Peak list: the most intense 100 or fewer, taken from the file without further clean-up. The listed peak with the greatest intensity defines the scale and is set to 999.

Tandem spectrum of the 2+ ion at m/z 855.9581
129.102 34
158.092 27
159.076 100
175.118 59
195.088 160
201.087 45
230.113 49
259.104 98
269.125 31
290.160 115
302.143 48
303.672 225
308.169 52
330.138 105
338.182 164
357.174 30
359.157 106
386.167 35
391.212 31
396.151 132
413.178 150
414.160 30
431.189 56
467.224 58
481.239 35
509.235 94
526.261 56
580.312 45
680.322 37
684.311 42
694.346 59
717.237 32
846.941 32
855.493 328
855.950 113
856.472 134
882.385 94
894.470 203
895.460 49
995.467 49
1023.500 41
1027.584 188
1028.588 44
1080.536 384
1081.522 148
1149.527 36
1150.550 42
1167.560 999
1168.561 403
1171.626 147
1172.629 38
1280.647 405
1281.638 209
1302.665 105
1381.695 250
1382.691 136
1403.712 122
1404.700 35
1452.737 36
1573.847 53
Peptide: HGLTMGSPITLNVTNR 90%
PTMs: none | Molecular formula: C72H123N23O23S | Calculated mass: 1709.8883 Da | Backbone bonds with an ion: 7 of 15 | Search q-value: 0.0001 | Protein match: Chorismate synthase (aroC, Q8DUW1) | Protein positions: 64-79 | Species: Streptococcus mutans | Precursor neutral mass: 1709.902 Da
Fragment ions:
| m/z | ion |
|---|---|
| 1027.584 | y9 |
| 195.088 | b2 |
| 1171.626 | y11 |
| 1403.712 | y13 |
| 290.160 | b3-H2O |
| 855.950 | p++ |
| 1302.665 | y12 |
| 175.118 | y1 |
| 1573.847 | y15 |
| 308.169 | b3 |
| 1028.588 | y9 iso1 |
| 684.311 | b7 |
| 1172.629 | y11 iso1 |
| 846.941 | p-H2O++ |
| 391.212 | b4-H2O |
| 158.092 | y1-NH3 |
Probably mixed in: GSNATISGESLNLEYR (2+), giving b3 259.104, b4 330.138, y2 338.182, b5 431.189, y3 467.224, y5 694.346, y8 1023.500, y10 1167.560, y11 1280.647, y12 1381.695

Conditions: The sample derives from Streptococcus mutans serotype C. Protein digestion was performed with trypsin. For these measurements the instrument was Q Exactive HF.